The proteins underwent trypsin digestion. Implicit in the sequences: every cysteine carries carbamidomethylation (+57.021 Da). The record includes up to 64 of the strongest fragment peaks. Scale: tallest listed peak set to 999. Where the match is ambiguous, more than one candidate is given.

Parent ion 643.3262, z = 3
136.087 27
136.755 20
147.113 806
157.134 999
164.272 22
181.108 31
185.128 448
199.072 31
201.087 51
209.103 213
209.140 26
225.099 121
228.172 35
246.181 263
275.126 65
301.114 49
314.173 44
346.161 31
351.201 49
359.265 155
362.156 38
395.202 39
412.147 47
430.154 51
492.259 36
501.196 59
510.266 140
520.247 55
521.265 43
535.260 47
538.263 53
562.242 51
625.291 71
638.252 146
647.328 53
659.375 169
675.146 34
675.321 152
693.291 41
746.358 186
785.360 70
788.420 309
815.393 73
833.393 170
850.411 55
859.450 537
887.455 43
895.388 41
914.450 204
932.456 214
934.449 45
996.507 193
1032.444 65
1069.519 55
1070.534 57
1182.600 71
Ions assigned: 157.134 is a2; 147.113 is y1; 859.450 is y8; 185.128 is b2; 788.420 is y7; 246.181 is y2; 932.456 is b9; 209.103 is int. HA; 914.450 is b9-H2O; 996.507 is y9; 746.358 is b7; 833.393 is b8; 659.375 is y6; 359.265 is y3; 675.321 is b6; 510.266 is a5; 225.099 is int. SH; 815.393 is b8-H2O; 1182.600 is y11; 785.360 is b15^2; 275.126 is int. HH; 520.247 is b5-H2O; 1069.519 is b10; 647.328 is a6; 538.263 is b5; 430.154 is int. EAND; 201.087 is int. AE; 301.114 is int. AND; 535.260 is b10^2; 314.173 is b3; 395.202 is int. HASV; 362.156 is int. SHH; 228.172 is y2-H2O; 346.161 is int. HHA; 181.108 is int. HA-CO
Rank 1: ALESHHASVHAEANDLVK (secure)
Monoisotopic mass: 1926.9548 Da
Error: +1.0 ppm
Intensity explained: 86%
Observed mass: 1926.957 Da
Order not shown by the fragments: A1-L2, S4-H5, A13-D15